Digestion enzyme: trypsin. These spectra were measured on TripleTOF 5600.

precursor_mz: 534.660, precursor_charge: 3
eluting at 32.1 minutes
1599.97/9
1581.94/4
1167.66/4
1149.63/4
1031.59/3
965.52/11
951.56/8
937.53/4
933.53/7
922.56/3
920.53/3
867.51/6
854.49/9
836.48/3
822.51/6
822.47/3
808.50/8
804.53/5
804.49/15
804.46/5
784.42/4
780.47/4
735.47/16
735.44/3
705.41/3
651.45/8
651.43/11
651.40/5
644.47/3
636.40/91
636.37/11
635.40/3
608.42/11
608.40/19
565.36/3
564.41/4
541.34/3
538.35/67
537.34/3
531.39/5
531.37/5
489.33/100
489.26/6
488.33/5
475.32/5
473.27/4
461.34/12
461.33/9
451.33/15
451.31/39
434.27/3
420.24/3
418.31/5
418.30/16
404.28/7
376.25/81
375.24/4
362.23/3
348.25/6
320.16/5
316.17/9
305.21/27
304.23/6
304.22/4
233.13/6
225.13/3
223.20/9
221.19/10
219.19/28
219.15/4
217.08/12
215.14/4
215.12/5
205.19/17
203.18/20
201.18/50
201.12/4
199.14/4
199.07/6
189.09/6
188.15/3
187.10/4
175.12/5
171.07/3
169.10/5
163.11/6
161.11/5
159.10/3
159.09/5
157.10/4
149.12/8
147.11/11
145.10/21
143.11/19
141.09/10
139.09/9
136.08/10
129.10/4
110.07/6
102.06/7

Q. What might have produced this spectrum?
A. (+304.21)-ALFVSELSK(+304.21)
Est. probability: 99%
Could also be: none found

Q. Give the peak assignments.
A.
489.33,b2
636.40,b3
376.25,b1
538.35,y2
451.31,y1
305.21,intact tag
608.40,a3
735.47,b4
804.49,b5-18
461.34,a2
651.43,y3
951.56,b6
102.06,E immonium
933.53,b6-18
867.51,y5
822.51,b5
348.25,a1
201.12,internal-LS
780.47,y4

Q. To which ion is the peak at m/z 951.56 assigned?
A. What appears at m/z 951.56 is b6, namely the first 6 residues (ALFVSE), charge 1+.

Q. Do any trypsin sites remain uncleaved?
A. No site was missed.

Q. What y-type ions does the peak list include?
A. y1, y2, y3, y4 and y5.

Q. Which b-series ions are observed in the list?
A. b1, b2, b3, b4, b5 and b6.